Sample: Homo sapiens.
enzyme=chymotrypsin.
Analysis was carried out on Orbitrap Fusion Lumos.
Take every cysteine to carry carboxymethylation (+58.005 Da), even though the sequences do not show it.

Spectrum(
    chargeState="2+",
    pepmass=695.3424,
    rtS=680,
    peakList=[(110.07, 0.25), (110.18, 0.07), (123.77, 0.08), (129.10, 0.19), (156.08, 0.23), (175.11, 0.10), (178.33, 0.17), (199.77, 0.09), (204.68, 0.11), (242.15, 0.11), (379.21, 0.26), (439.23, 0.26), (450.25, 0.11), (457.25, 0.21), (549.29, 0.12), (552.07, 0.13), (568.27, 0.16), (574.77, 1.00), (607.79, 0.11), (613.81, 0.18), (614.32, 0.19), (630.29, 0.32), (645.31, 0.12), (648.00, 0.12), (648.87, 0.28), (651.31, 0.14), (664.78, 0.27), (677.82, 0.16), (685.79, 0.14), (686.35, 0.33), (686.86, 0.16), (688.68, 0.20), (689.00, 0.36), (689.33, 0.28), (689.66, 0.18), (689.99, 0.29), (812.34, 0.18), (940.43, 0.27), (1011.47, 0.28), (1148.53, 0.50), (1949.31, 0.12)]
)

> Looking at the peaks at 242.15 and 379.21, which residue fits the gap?
Gap 137.06: histidine (H), residue mass 137.06.

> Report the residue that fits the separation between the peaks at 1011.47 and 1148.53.
The gap is 137.06, which matches histidine (H), residue mass 137.06.

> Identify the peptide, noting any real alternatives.
* IQHAKEDETRY | firm

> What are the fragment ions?
Imm-H: 110.07
b2: 242.15
b3: 379.21
y3: 439.23
y4: 568.27
y9(2+): 574.77
y10-NH3(2+): 630.29
y6: 812.34
y7: 940.43
y8: 1011.47
y9: 1148.53